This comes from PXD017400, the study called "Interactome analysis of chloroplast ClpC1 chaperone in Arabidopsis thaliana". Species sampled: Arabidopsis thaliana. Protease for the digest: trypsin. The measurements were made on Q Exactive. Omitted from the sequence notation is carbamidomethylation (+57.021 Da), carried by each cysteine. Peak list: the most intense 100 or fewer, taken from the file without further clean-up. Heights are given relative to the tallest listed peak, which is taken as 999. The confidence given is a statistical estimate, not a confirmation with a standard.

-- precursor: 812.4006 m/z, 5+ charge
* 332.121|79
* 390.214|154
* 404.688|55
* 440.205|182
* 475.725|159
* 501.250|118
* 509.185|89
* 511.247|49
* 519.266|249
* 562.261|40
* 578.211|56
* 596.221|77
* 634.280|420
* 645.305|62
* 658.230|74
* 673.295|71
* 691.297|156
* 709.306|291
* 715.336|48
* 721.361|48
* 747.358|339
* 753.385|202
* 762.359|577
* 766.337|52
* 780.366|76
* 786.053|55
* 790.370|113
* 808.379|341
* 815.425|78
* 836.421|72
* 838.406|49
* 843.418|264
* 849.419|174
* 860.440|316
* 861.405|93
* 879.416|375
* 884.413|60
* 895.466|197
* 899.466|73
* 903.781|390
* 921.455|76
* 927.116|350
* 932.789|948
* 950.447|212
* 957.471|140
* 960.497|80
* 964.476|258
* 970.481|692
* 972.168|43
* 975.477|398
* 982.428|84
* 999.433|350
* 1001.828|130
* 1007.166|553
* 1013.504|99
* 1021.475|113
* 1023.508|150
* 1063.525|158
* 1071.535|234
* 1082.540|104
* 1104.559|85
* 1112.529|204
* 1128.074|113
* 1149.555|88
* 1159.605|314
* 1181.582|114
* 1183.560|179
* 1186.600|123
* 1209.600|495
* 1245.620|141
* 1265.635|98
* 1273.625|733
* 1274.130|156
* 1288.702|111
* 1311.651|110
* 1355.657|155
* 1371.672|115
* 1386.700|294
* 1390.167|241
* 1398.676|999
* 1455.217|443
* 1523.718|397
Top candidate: YTDESLVAAAQLSYQYISDRFLPDKAIDLIDEAGSR, carrying an aluminium ion in place of three protons (+23.958 Da) at an undetermined site
Confidence: probable, 90%
Protein: Chaperone protein ClpC1, chloroplastic (CLPC1, Q9FI56) | Residues: 460-495 | Taxon: Arabidopsis thaliana
Labelled peaks: y4+ at 390.214, y6+ at 634.280, y7+ at 747.358, y8+ at 860.440, y9+ at 999.433, y10+ at 1112.529, y11+ at 1183.560, y12+ at 1311.651, y14+ at 1523.718, y14++ at 762.359, y17++ at 970.481, y19++ at 1071.535, y20++ at 1128.074, y21++ at 1209.600, y22++ at 1273.625, y22+++ at 849.419, y23+++ at 903.781, y24++ at 1398.676, y24+++ at 932.789, y25++ at 1455.217, b4+ at 509.185, b5+ at 596.221, b6+ at 709.306, b7+ at 808.379, b8+ at 879.416, b9+ at 950.447, b10+ at 1021.475, b11+ at 1149.555, b29+++ at 1104.559, y5-H2O+ at 501.250, y8-NH3+ at 843.418, y24-NH3++ at 1390.167, b5-H2O+ at 578.211, b6-H2O+ at 691.297, b7-H2O+ at 790.370, b8-H2O+ at 861.405, b12-NH3+ at 1245.620, y22++ iso1 at 1274.130